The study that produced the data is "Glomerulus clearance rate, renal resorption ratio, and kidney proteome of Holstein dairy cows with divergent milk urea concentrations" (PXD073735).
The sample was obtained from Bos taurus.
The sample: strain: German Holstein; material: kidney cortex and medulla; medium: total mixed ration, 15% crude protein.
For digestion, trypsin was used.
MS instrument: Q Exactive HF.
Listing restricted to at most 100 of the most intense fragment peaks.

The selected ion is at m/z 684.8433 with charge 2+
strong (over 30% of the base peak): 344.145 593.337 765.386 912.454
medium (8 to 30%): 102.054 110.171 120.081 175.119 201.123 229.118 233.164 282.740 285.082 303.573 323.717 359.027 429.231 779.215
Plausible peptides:
* LDDLFGDAALYR - almost certain, 99%
PTMs: none
Molecular formula: C62H93N15O20
Theoretical neutral mass: 1367.6721 Da
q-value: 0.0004
Protein match: Huntingtin (HTT, E1B8E7)
Observed mass: 1367.672 Da
Labelled peaks: y1 175.119, y5 593.337, y7 765.386, y8 912.454, b2 229.118, b3 344.145, a2 201.123, imm(F) 120.081